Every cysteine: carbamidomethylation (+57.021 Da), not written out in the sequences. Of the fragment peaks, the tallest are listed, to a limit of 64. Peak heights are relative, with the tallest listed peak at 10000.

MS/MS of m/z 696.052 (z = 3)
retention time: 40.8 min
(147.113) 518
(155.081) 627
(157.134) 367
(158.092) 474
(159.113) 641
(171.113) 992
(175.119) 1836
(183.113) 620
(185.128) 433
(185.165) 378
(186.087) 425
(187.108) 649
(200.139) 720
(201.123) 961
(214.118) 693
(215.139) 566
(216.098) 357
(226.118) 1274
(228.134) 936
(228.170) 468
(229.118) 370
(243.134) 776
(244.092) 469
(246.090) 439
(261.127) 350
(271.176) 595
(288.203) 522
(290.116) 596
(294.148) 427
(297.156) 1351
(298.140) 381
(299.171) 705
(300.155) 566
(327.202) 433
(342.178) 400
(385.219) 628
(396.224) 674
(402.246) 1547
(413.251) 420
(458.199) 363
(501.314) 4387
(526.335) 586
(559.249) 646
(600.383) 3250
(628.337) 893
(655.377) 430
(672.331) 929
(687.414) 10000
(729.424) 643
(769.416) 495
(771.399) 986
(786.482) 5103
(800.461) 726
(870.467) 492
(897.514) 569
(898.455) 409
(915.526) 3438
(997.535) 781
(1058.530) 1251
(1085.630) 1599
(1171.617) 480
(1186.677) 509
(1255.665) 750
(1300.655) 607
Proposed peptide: VKNAIENMTGLEVSVVNIR, very strong, 99%
Calculated monoisotopic mass: 2085.1252 Da | Cleavages seen: 16 of 18 | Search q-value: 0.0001 | Taxon: Roseburia intestinalis | Neutral mass: 2085.134 Da
Matched peaks: int(AI-CO) = 157.134; y1-NH3 = 158.092; int(VS-CO) = 159.113; int(GL) = 171.113; y1 = 175.119; int(AI) = 185.128; int(NA) = 186.087; int(VS) = 187.108; int(NI-CO) = 200.139; int(EV-CO) = 201.123; int(VN) = 214.118; int(IE-CO) = 215.139; int(EN-CO) = 216.098; int(NI) = 228.134; b2 = 228.170; int(EV) = 229.118; int(IE) = 243.134; int(EN) = 244.092; int(NM) = 246.090; y2-NH3 = 271.176; y2 = 288.203; int(NAI) = 299.171; int(GLE) = 300.155; int(VNI) = 327.202; b4-NH3 = 396.224; y3 = 402.246; b4 = 413.251; y4 = 501.314; b5 = 526.335; y5 = 600.383; b6 = 655.377; y6 = 687.414; b7 = 769.416; y7 = 786.482; y8-H2O = 897.514; y8 = 915.526; b10 = 1058.530; y10 = 1085.630; b11 = 1171.617; y11 = 1186.677; b12 = 1300.655
Likely also present: AAM(ox)LAIMNPDDKAGLEAALR, 3+, precursor 696.36. Ions: b3 = 290.116; y7 = 729.424; y8 = 800.461; y12 = 1255.665

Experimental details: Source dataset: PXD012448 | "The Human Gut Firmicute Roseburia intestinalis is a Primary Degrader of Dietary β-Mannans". In terms of species, the sample is from Roseburia intestinalis L1-82. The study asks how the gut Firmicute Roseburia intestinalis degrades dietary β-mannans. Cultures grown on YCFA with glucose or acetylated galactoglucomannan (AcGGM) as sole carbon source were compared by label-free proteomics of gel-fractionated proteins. Sample conditions: strain: L1-82; genome: PRJNA30005; medium: YCFA with 0.5% glucose; time: mid-exponential phase. The peptides result from digestion with trypsin. Recorded with HCD fragmentation (instrument: Q Exactive).